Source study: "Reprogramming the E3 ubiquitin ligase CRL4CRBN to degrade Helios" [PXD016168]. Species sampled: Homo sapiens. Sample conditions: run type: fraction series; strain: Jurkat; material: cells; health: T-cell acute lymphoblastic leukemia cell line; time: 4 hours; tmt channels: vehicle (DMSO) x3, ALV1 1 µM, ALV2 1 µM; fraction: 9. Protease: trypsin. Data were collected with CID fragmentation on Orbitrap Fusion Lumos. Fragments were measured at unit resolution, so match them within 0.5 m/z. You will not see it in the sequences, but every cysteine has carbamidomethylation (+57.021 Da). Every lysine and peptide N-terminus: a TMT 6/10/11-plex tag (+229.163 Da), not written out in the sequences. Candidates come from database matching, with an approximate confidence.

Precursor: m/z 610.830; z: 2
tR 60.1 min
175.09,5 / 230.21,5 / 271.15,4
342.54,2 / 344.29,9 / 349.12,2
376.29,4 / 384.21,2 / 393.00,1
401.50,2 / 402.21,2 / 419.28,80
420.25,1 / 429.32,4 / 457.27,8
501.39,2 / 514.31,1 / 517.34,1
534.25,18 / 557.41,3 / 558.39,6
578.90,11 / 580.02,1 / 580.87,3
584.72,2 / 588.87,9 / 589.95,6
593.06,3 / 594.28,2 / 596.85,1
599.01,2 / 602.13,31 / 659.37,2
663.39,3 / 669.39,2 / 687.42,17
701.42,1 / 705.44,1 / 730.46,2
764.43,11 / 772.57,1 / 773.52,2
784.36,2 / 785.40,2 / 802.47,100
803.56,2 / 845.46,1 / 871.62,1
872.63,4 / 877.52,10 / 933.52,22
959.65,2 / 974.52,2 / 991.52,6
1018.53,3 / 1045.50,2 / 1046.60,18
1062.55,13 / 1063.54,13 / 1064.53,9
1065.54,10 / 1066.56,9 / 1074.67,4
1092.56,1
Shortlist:
1. NLTEDLMR (0.75)
2. something else (0.25)
Peaks accounted for:
802.47 → b5
419.28 → y3
602.13 → parent-H2O 2+
534.25 → y4
1046.60 → b7
687.42 → b4
764.43 → y6
877.52 → y7
344.29 → b1
457.27 → b2
558.39 → b3
175.09 → y1
429.32 → a2
663.39 → y5
1018.53 → a7
785.40 → b5-NH3
669.39 → b4-H2O
803.56 → b5 isotope
420.25 → y3 isotope